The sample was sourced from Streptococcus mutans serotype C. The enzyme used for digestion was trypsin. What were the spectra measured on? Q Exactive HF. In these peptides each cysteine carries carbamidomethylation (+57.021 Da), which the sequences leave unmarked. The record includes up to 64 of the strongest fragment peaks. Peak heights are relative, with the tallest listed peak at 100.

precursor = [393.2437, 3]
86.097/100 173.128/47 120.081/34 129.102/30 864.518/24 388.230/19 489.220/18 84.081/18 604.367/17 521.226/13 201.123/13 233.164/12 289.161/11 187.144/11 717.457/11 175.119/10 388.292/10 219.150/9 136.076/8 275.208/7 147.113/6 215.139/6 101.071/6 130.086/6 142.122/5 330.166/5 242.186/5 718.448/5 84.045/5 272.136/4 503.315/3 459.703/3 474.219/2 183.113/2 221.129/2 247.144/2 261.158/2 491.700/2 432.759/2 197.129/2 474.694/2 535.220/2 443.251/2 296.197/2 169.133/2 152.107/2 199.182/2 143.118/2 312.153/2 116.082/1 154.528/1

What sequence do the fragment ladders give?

Given a precursor m/z of 393.2437 and a charge of 3+, the neutral mass equals 1176.709 Da.

y ions, from the C-terminus, starting at water plus a proton (19.018):
y1 147.113: +128.095 = K
y2 275.208: +128.095 = K
y3 388.292: +113.084 = L/I
y4 503.315: +115.023 = D
y5 604.367: +101.052 = T
y6 717.457: +113.090 = L/I
y7 864.518: +147.061 = F
Last y -> MH+ (whole peptide): 313.20 = a stretch that the mass alone does not identify

Together the steps give [313.20 Da]FLTDLKK, with each open stretch written as its mass. Any L could be I.

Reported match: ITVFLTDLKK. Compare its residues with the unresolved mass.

Gap 313.20 -> ITV (313.200)
Its calculated mass is 1176.712 Da, and the precursor gives 1176.709.

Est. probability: 0.99
Peaks accounted for:
- immonium K-NH3, 84.081
- immonium L/I, 86.097
- immonium F, 120.081
- y1-H2O+, 129.102
- y1-NH3+, 130.086
- y1+, 147.113
- internal-TV-CO, 173.128
- internal-TV-H2O, 183.113
- a2+, 187.144
- b2-H2O+, 197.129
- internal-TV, 201.123
- b2+, 215.139
- internal-VF-CO, 219.150
- internal-FL-CO, 233.164
- internal-LK, 242.186
- internal-VF, 247.144
- internal-FL, 261.158
- y2+, 275.208
- b3-H2O+, 296.197
- internal-LTD-H2O, 312.153
- internal-LTD, 330.166
- y3+, 388.292
- y7++, 432.759
- internal-LTDL, 443.251
- y4+, 503.315
- y5+, 604.367
- y6+, 717.457
- y7+, 864.518